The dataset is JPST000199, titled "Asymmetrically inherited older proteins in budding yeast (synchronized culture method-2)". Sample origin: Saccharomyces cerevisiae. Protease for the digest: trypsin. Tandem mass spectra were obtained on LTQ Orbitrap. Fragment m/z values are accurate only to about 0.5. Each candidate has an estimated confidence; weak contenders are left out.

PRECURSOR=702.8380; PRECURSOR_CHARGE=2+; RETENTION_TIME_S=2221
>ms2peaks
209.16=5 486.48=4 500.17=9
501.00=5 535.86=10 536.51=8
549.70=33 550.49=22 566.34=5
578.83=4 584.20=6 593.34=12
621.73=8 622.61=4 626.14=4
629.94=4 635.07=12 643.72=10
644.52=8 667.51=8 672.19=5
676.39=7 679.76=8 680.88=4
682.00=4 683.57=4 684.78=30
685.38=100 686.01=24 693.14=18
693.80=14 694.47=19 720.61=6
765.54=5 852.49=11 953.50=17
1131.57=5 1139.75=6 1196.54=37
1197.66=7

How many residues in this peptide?
Length: 13 residues.

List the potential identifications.
AHGWTSAGAYEVR
Conf.: high, 99%

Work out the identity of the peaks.
mz,ion
209.16,b2
566.34,y4
667.51,y12++
676.39,y6-H2O
693.80,p-H2O++
765.54,y7
852.49,y8
953.50,y9
1131.57,b11
1139.75,y10
1196.54,y11
1197.66,y11 iso1

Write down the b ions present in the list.
b2 and b11.

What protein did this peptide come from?
Oxysterol-binding protein homolog 1 (SWH1, P35845), residues 1000 to 1012.

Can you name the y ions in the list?
y4, y7, y8, y9, y10, y11 and y12.